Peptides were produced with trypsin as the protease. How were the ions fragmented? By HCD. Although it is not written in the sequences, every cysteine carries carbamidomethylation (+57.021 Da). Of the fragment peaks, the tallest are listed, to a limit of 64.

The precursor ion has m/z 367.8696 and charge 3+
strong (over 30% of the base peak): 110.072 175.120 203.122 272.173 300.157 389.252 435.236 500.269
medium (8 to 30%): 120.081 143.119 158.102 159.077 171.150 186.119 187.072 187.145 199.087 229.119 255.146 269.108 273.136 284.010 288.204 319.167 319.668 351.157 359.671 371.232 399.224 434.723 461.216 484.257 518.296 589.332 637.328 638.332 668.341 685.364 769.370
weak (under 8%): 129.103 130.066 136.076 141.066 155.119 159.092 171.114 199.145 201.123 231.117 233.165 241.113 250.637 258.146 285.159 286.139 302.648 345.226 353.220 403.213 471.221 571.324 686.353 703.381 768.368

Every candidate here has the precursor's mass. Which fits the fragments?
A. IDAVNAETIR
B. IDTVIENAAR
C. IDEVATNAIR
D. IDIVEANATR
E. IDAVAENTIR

Select A (IDAVNAETIR).

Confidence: 99%
Fragment matches: 389.252 = y3+ | 175.120 = y1+ | 300.157 = b3+ | 518.296 = y4+ | 229.119 = b2+ | 288.204 = y2+ | 589.332 = y5+ | 399.224 = b4+ | 685.364 = y6-H2O+ | 371.232 = a4+ | 571.324 = y5-H2O+ | 286.139 = int(DAV) | 686.353 = y6-NH3+ | 201.123 = a2+ | 703.381 = y6+ | 285.159 = int(AVN)